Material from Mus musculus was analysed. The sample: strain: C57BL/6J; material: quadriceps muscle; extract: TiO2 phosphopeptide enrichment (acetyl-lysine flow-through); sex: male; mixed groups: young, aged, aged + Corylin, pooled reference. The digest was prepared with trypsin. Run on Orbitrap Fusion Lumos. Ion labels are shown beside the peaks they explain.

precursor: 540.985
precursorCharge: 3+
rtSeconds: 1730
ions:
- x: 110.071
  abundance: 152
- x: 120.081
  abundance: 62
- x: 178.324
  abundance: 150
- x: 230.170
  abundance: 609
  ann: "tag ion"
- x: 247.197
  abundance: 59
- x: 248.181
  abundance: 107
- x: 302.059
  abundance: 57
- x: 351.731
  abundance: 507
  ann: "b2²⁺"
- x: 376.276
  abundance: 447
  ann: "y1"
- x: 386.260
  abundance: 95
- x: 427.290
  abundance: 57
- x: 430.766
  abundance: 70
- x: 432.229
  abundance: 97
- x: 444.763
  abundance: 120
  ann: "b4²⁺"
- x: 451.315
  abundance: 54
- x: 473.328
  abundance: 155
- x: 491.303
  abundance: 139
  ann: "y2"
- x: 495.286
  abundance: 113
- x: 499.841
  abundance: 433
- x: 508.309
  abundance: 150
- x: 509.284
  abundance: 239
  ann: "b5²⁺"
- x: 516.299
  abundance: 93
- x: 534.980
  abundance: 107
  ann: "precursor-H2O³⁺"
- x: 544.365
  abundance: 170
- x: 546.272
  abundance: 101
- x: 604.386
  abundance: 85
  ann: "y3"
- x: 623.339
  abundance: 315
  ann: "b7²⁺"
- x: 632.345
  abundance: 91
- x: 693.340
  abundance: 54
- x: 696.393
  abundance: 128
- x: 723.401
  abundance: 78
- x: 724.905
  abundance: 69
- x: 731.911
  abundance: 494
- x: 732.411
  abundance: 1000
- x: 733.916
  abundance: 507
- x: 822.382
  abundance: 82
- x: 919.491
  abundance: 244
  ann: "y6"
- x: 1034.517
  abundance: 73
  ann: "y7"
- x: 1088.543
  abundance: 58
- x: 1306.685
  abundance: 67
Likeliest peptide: [TMT6plex]-K[TMT6plex]DGEEIDK[TMT6plex]
Confidence: confident
PTMs: a TMT 6/10/11-plex tag on the N-terminus, a TMT 6/10/11-plex tag on K1 and a TMT 6/10/11-plex tag on K8
Calculated monoisotopic mass: 1619.9339 Da
Share of listed intensity explained: 38%
Neutral mass: 1619.933 Da
Residues whose order the peaks leave open: G3-E4